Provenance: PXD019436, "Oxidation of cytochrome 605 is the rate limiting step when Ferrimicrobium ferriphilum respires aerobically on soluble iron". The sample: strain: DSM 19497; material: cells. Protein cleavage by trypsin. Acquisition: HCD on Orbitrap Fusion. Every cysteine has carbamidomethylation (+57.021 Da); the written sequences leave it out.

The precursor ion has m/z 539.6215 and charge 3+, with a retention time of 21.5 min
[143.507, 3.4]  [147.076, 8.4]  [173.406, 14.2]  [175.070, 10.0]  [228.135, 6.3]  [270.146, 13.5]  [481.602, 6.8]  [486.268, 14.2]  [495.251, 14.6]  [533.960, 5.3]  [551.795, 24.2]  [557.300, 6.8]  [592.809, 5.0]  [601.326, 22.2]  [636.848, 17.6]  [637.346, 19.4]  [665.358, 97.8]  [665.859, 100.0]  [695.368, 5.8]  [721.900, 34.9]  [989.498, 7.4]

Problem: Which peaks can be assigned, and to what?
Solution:
y14^2+ iso1: 665.859
y14^2+: 665.358
y15^2+: 721.900
y11^2+: 551.795
y12^2+: 601.326
y13^2+ iso1: 637.346
y13^2+: 636.848
y10^2+: 495.251
y5: 486.268
b3-18: 270.146
b2: 175.070
a2: 147.076
y10: 989.498
y15^3+: 481.602
y6: 557.300
int. GAV: 228.135
y12-17^2+: 592.809

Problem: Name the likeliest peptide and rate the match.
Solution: SSLGAVLSAHHAPGNAK
Confidence in the match: 99%